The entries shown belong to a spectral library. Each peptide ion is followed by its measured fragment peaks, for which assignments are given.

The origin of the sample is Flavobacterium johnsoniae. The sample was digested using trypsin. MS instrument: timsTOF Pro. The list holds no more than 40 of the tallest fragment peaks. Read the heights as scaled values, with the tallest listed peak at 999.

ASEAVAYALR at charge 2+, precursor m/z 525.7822
242.110 63
242.149 89 internal AVA
270.106 159 b3-H2O+
282.144 95
287.100 56
288.118 50 b3+
296.126 65
341.143 76 b4-H2O+
342.208 108
353.108 23
359.151 80
359.241 50 y3+
360.166 103
397.172 62
412.216 62
413.204 65
459.225 59
501.259 17
507.768 101
511.253 63 b6-H2O+
522.303 774 y4+
577.310 56
593.341 999 y5+
595.319 74
595.798 51
692.409 739 y6+
698.156 31
737.472 53
763.450 948 y7+
764.357 78
766.459 59
882.406 56
892.490 234 y8+
961.490 41
979.525 55 y9+
Match confidence: confident, 99%

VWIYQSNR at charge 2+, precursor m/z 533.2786
258.161 95 a2+
259.158 77
272.159 48
285.134 42
286.153 300 b2+
292.123 59
300.099 55
336.142 29
383.231 33
399.156 28
444.215 29
459.785 51
466.256 33
471.196 33
487.229 82 y4-NH3+
498.204 37
498.226 31
504.260 122 y4+
505.249 47
518.262 39
522.239 29
535.267 53
601.303 44
650.288 52 y5-NH3+
667.320 696 y5+
670.322 36
678.307 31
706.435 36
739.389 52
755.352 34
760.330 29
762.387 53 y6-H2O+
764.383 32
780.399 999 y6+
808.416 37
853.418 55
854.413 61
931.438 39
963.465 41
966.478 165 y7+
Match confidence: confident, 99%